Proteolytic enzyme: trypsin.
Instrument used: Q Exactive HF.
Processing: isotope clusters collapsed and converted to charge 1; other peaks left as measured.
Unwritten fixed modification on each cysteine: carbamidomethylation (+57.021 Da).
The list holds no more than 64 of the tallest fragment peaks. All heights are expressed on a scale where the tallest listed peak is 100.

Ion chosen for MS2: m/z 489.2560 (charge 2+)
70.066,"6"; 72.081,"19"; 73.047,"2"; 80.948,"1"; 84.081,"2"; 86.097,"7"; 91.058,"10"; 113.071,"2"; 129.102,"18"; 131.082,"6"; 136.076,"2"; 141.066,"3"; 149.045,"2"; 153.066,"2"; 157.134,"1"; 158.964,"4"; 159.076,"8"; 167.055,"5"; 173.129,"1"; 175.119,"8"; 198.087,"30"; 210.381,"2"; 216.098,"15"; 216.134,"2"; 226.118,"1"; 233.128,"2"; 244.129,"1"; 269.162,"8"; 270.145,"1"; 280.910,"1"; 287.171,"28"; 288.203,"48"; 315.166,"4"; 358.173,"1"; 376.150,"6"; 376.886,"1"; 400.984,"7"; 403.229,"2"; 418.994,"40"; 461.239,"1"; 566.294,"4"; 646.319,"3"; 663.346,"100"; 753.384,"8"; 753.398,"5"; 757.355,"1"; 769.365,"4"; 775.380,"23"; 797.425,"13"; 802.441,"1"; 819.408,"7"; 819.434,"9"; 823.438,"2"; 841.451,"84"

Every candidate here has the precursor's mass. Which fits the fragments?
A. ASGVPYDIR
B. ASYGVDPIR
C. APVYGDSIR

A. b and y ion matches: 9 for A, 4 for B and 2 for C.

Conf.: 0.99
Interpreted peaks: 70.066 -> imm P; 72.081 -> imm V; 86.097 -> imm L/I; 131.082 -> a2; 136.076 -> imm Y; 141.066 -> b2-H2O; 159.076 -> b2; 175.119 -> y1; 198.087 -> b3-H2O; 216.098 -> b3; 226.118 -> internal SGV-H2O; 244.129 -> internal SGV; 287.171 -> a4; 288.203 -> y2; 315.166 -> b4; 376.150 -> internal PYD; 403.229 -> y3; 566.294 -> y4; 646.319 -> y5-NH3; 663.346 -> y5; 819.434 -> y7